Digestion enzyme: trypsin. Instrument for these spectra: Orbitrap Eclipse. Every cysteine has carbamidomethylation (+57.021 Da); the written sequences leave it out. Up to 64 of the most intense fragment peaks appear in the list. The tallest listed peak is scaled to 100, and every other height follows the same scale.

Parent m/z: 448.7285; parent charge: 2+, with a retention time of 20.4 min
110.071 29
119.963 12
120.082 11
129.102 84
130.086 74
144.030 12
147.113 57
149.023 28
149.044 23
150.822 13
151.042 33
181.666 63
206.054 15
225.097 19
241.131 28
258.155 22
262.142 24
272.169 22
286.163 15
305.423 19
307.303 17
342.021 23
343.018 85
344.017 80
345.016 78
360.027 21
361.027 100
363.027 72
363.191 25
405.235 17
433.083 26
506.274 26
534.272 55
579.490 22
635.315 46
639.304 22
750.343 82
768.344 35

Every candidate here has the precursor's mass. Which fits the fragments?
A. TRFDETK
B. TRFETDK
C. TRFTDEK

B, which is TRFETDK.

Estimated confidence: 99%
Ions assigned:
| m/z | ion |
|---|---|
| 120.082 | imm F |
| 129.102 | y1-H2O |
| 130.086 | y1-NH3 |
| 147.113 | y1 |
| 241.131 | b2-NH3 |
| 258.155 | b2 |
| 262.142 | y2 |
| 363.191 | y3 |
| 506.274 | a4 |
| 534.272 | b4 |
| 635.315 | b5 |
| 639.304 | y5 |
| 750.343 | b6 |